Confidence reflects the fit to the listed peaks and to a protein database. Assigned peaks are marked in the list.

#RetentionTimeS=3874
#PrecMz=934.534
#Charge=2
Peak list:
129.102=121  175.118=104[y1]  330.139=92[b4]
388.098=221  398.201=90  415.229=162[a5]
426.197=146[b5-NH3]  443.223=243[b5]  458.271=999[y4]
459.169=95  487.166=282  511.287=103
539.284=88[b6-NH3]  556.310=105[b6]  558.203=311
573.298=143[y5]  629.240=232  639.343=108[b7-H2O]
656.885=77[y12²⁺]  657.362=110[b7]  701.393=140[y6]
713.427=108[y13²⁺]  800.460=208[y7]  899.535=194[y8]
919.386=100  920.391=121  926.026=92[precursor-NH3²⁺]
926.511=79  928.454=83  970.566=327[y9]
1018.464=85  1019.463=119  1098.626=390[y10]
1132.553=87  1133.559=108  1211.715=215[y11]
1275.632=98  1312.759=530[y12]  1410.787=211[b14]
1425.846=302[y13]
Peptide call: GGTNIITLQAVVKDPVSR, 0.99
PTMs: none | Molecular formula: C81H142N24O26 | Monoisotopic mass: 1867.0527 Da | Share of listed intensity explained: 69% | Bonds covered: 12 of 17 | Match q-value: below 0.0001 | Order not shown by the fragments: G1-N4, P15-S17

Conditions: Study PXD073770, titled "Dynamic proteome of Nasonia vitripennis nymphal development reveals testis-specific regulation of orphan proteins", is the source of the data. Sample organism: Nasonia vitripennis. Digestion protease: trypsin. Recorded on Q Exactive HF.